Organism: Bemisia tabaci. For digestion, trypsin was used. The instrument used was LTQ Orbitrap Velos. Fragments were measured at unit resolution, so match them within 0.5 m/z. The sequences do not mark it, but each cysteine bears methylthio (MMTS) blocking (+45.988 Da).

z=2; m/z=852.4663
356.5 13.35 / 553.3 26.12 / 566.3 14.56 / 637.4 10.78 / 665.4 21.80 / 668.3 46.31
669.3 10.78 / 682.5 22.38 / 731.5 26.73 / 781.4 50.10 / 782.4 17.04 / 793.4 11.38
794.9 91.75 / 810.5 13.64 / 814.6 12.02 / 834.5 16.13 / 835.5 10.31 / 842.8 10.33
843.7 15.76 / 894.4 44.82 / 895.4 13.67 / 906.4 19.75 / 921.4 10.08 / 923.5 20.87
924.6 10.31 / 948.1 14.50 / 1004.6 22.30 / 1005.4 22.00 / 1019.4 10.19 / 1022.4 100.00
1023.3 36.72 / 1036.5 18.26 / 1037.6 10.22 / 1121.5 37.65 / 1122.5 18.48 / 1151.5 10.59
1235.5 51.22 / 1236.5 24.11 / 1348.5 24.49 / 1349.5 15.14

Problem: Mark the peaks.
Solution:
553.3 → y5
566.3 → b5-NH3
665.4 → b6-NH3
668.3 → y6
669.3 → y6 M+1
682.5 → b6
731.5 → y13++
781.4 → y7
782.4 → y7 M+1
793.4 → b7-NH3
810.5 → b7
843.7 → parent-H2O++
894.4 → y8
895.4 → y8 M+1
906.4 → b8-NH3
923.5 → b8
924.6 → b8 M+1
1019.4 → b9-NH3
1022.4 → y9
1023.3 → y9 M+1
1036.5 → b9
1037.6 → b9 M+1
1121.5 → y10
1122.5 → y10 M+1
1151.5 → b10
1235.5 → y11
1236.5 → y11 M+1
1348.5 → y12
1349.5 → y12 M+1

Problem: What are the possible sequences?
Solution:
- LEILNVQIIDGGEYK 99%

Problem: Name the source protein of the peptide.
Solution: non-specific serine/threonine protein kinase (BEMITA_LOCUS13833, A0A9P0AP93), residues 288 to 302.

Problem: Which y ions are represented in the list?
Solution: y5, y6, y7, y8, y9, y10, y11, y12 and y13.